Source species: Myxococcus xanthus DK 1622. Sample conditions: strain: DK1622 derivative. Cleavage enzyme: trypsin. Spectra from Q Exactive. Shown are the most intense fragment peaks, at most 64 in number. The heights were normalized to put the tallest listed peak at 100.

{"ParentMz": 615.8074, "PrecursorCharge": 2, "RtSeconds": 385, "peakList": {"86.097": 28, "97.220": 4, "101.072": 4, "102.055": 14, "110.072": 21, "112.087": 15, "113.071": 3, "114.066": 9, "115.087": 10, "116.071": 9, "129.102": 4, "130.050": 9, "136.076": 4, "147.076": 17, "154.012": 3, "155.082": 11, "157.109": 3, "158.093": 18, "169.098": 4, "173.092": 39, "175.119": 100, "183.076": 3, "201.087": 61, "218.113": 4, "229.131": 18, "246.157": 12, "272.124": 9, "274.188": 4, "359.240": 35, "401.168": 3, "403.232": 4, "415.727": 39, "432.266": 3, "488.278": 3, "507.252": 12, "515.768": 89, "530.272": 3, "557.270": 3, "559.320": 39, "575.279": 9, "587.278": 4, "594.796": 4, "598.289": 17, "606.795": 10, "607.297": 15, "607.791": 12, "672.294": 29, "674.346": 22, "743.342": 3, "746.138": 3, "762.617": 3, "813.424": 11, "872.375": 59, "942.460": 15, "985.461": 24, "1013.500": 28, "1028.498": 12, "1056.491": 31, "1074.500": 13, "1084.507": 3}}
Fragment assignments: {"y1 +R": 175.119, "y2 +A": 246.157, "y3 +I": 359.240, "y4 +E": 488.278, "y5 +A": 559.320, "y6 +D": 674.346, "y7^2+ +R": 415.727, "y9^2+ +AE": 515.768, "b2 +AE": 201.087, "b3 +A": 272.124, "b4 +E": 401.168, "b5 +R": 557.270, "b6 +D": 672.294, "b7 +A": 743.342, "b8 +E": 872.375, "b9 +I": 985.461, "b10 +A": 1056.491, "y1-H2O": 157.109, "y1-NH3": 158.093, "y2-NH3": 229.131, "y7-NH3": 813.424, "y8-NH3": 942.460, "y9-NH3": 1013.500, "y9-NH3^2+": 507.252, "b2-H2O": 183.076, "a2": 173.092, "a10": 1028.498, "parent-H2O^2+": 606.795, "parent-NH3^2+": 607.297, "Imm-L/I": 86.097, "Imm-E": 102.055, "Imm-R-NH3": 112.087}
Rank 1: AEAERDAEIAR
Certainty: 0.99
Molecular formula: C49H83N17O20 | Calculated monoisotopic mass: 1229.6000 Da | Protein: Protein QmcA (MXAN_3984, Q1D5A9) | Taxon: Myxococcus xanthus | Precursor neutral mass: 1229.600 Da